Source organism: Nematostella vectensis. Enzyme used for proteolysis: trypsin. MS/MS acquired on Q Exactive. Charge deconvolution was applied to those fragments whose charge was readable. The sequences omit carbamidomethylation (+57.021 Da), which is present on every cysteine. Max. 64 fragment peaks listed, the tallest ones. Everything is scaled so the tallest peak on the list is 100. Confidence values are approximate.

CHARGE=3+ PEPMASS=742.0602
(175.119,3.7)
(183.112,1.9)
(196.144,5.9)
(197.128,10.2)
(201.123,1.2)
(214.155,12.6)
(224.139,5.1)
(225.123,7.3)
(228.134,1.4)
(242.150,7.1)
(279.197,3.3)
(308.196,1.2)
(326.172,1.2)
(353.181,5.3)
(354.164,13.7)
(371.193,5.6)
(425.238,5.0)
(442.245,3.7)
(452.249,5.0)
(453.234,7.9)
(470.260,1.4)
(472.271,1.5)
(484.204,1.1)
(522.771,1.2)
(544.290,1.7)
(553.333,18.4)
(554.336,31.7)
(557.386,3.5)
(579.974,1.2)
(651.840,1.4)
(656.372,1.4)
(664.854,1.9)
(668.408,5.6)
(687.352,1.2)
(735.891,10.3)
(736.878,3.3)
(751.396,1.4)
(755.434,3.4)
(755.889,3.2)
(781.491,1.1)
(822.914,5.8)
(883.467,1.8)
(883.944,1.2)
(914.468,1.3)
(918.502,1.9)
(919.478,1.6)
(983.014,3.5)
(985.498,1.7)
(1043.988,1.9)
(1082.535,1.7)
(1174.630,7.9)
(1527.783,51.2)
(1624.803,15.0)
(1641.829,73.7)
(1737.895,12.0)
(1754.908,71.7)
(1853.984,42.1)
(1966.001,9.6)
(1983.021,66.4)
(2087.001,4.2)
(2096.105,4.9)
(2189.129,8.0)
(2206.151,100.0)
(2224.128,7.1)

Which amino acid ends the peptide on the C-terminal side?
Residue: arginine (R).

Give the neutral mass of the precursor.
2223.159 Da, found by subtracting 1.00728 from the m/z and multiplying the difference by 3.

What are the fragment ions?
y1 (175.119), a2 (214.155), b2-H2O (224.139), b2-NH3 (225.123), int. LN (228.134), b2 (242.150), y4^2 (279.197), b3-H2O (353.181), b3-NH3 (354.164), b3 (371.193), b4-H2O (452.249), b4-NH3 (453.234), b4 (470.260), y8^2 (472.271), y10^2 (544.290), y4 (557.386), y12^2 (651.840), y13^2 (687.352), y14^2 (735.891), y15-NH3^2 (755.889), y19-H2O^2 (983.014), y15 (1527.783), y16-NH3 (1624.803), y16 (1641.829), y17-NH3 (1737.895), y17 (1754.908), y18 (1853.984), y19-NH3 (1966.001), y19 (1983.021), y20 (2096.105)

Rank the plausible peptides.
QLEVLNGPAQSGSPSSDLLRR (99%)